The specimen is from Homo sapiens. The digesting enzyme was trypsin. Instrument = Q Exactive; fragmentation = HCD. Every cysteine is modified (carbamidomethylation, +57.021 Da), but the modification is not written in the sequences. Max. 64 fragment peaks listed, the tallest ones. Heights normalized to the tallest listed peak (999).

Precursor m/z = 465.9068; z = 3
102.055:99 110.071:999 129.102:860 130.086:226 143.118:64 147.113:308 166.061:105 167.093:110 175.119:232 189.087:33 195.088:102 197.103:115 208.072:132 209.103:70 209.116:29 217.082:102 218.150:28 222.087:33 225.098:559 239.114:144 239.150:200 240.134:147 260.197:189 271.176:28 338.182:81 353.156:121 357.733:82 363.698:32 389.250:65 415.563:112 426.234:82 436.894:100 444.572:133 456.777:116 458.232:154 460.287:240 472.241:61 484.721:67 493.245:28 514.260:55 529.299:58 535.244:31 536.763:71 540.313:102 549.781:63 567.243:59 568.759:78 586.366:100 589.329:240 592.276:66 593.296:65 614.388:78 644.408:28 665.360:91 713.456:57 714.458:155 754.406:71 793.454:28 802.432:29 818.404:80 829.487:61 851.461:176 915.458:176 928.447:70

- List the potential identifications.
  SHQKPPQGM[+15.9949]EIK
Confidence: firm
Also possible: none found

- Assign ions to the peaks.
  imm E 102.055
imm H 110.071
y1-H2O 129.102
y1-NH3 130.086
y1 147.113
a2 197.103
b2 225.098
y2 260.197
b6^2+ 338.182
b3 353.156
y8-CH4SO^2+ 426.234
y11^3+ 436.894
precursor-CH4SO^3+ 444.572
y8^2+ 458.232
y5-CH4SO 529.299
b10^2+ 568.759
y5 593.296
y7-CH4SO 754.406
y7 818.404
y8-CH4SO 851.461
y8 915.458